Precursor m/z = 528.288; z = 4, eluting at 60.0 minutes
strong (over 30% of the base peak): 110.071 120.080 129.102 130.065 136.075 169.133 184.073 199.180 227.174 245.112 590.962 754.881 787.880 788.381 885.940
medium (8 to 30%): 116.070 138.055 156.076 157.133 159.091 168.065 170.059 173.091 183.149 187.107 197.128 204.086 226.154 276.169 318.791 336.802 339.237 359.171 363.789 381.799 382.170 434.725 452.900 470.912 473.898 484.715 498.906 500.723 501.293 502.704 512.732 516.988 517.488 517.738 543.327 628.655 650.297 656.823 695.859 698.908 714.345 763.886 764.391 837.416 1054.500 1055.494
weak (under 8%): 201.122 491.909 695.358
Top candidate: ILIPVFKNMADAMRKHPE
Chance of being right: 99%
Other candidates: none in contention
Modifications: none
Chemical formula: C95H156N26O24S2
Cleavages seen: 10 of 17
Residues the ladder does not order: N8-M9, A10-D11, A12-K15, P17-E18
Identified fragments:
245.112 y(2)
382.170 y(3)
434.725 y(7)²⁺
1054.500 y(9)
650.297 y(11)²⁺
714.345 y(12)²⁺
787.880 y(13)²⁺
837.416 y(14)²⁺
885.940 y(15)²⁺
590.962 y(15)³⁺
628.655 y(16)³⁺
227.174 b(2)
199.180 a(2)
169.133 int PV-CO
197.128 int PV
276.169 int FK
110.071 immonium H
120.080 immonium F
788.381 y(13)²⁺ M+1

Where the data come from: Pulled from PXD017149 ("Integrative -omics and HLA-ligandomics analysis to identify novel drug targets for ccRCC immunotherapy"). The sample was prepared from Homo sapiens. Conditions of this sample: material: tumor tissue; clinical group: clear cell renal cell carcinoma; extract: HLA class II peptides (Tü39 and L243 immunoprecipitation). Note that the peptides were measured with no protease digestion. Spectra from LTQ Orbitrap, fragmentation method HCD.